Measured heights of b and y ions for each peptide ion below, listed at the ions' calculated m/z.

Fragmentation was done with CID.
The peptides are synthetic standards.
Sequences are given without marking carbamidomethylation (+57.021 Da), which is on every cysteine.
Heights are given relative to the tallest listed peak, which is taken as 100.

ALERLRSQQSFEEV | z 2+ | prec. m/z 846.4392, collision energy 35
247.1288	1	y2
314.1711	1	b3
376.1714	2	y3
413.7483	2	b7++
470.2722	6	b4
477.7776	2	b8++
523.2399	3	y4
541.8069	7	b9++
555.2647	2	y9++
583.3562	4	b5
585.3229	6	b10++
610.2719	2	y5
658.8571	10	b11++
689.8573	40	y11++
723.3784	81	b12++
738.3304	2	y6
739.4573	7	b6
754.3786	6	y12++
787.8997	100	b13++
826.4894	1	b7
866.3890	1	y7
953.4211	1	y8
954.5479	3	b8
1082.6066	1	b9
1109.5222	5	y9
1169.6385	1	b10
1222.6062	8	y10
1316.7069	1	b11
1378.7074	1	y11
1445.7495	1	b12
1507.7500	1	y12

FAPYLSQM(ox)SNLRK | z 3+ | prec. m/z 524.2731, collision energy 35
147.1128	1	y1
219.1128	9	b2
265.6741	1	y4++
303.2139	1	y2
309.1901	1	y5++
316.1656	1	b3
446.7371	1	y7++
479.2289	1	b4
490.2531	1	y8++
546.7952	1	y9++
592.3130	1	b5
617.3729	1	y5
628.3268	2	y10++
676.8532	100	y11++
679.3450	1	b6
712.3718	1	y12++
712.8532	1	b12++
764.4083	1	y6
807.4036	1	b7
954.4390	1	b8
979.4990	1	y8
1041.4709	1	b9

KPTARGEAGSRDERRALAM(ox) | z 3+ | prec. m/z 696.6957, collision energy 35
199.6235	1	b4++
226.1550	1	b2
237.0903	1	y2
306.1848	1	b6++
327.2027	1	b3
350.1744	1	y3
367.2105	2	y6++
370.7061	1	b7++
398.2398	1	b4
406.2247	1	b8++
421.2115	1	y4
431.7318	6	y7++
478.2514	1	b10++
489.2453	6	y8++
554.3409	4	b5
556.3020	20	b11++
567.2958	1	y9++
577.3126	5	y5
611.3624	5	b6
613.8154	100	b12++
639.3226	3	y11++
678.3367	22	b13++
733.4138	12	y6
739.3624	2	y13++
740.4050	24	b7
756.3873	3	b14++
767.8732	2	y14++
811.4421	2	b8
834.4379	1	b15++
862.4564	23	y7
868.4636	2	b9
881.4423	2	y16++
926.4985	1	b17++
931.9661	2	y17++
955.4955	3	b10
962.0170	1	b18++
977.4833	4	y8
980.4925	2	y18++
1111.5967	3	b11
1133.5844	1	y9
1226.6237	2	b12

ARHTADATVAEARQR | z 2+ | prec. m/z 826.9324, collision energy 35
303.1775	2	y2
365.2044	1	b3
412.7041	1	b8++
415.2356	1	y7++
459.2786	1	y3
462.2383	1	b9++
466.2521	1	b4
497.7569	1	b10++
501.2780	1	y9++
530.3157	16	y4
537.2892	2	b5
562.2782	1	b11++
594.3100	1	y11++
644.8339	1	y12++
652.3162	100	b6
659.3583	1	y5
675.8473	7	b13++
713.3633	8	y13++
723.3533	3	b7
730.3954	4	y6
739.8766	47	b14++
791.4139	2	y14++
829.4639	1	y7
923.4694	2	b9
930.5115	1	y8
994.5065	2	b10
1001.5486	75	y9
1116.5756	2	y10
1123.5491	25	b11
1187.6127	1	y11
1194.5862	1	b12
1288.6604	1	y12
1350.6873	3	b13
1425.7194	3	y13
1478.7458	2	b14

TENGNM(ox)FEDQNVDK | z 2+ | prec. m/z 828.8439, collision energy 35
231.0975	1	b2
262.1397	12	y2
345.1405	2	b3
361.2082	6	y3
402.1619	2	b4
424.1932	1	y7++
475.2511	16	y4
497.7274	1	y8++
516.2049	3	b5
571.2451	1	y9++
603.3097	18	y5
628.2666	8	y10++
656.7773	18	y11++
663.2403	6	b6
713.7988	100	y12++
718.3366	40	y6
778.3201	4	y13++
810.3087	32	b7
847.3792	25	y7
939.3513	7	b8
994.4476	39	y8
1054.3782	14	b9
1141.4830	19	y9
1182.4368	5	b10
1255.5260	9	y10
1296.4797	4	b11
1312.5474	18	y11
1395.5481	11	b12
1426.5903	6	y12
1510.5751	7	b13